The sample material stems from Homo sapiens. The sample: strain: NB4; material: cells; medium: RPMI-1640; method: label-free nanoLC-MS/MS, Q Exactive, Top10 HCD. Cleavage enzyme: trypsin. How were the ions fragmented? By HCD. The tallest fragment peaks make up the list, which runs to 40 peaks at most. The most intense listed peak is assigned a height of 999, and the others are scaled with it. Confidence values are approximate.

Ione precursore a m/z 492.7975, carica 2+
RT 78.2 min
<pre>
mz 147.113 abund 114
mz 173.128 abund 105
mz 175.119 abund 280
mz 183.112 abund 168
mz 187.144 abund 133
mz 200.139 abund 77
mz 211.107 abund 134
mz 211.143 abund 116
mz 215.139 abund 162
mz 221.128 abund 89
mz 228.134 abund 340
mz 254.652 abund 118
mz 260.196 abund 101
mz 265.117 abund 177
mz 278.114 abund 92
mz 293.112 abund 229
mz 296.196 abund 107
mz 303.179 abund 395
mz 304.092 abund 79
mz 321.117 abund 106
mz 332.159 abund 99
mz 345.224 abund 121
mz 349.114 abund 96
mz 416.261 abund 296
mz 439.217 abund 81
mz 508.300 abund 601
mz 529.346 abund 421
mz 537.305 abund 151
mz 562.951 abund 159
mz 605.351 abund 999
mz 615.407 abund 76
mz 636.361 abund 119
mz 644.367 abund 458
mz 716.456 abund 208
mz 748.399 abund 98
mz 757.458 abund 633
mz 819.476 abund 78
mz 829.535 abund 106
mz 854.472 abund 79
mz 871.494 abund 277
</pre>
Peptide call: LNLDLAGLR [almost certain]
Modified residues: none; Mass error: +4.1 ppm; From protein: Centlein (CNTLN, Q9NXG0); Location: 1040-1048; Observed mass: 983.580 Da; Stretches of unproven order: G7-L8
Ions assigned: y(1) = 175.119, a(2) = 200.139, b(2)-NH3 = 211.107, b(2) = 228.134, y(3) = 345.224, y(4) = 416.261, b(4)-NH3 = 439.217, y(5) = 529.346, y(6) = 644.367, y(7) = 757.458, y(8)-NH3 = 854.472, y(8) = 871.494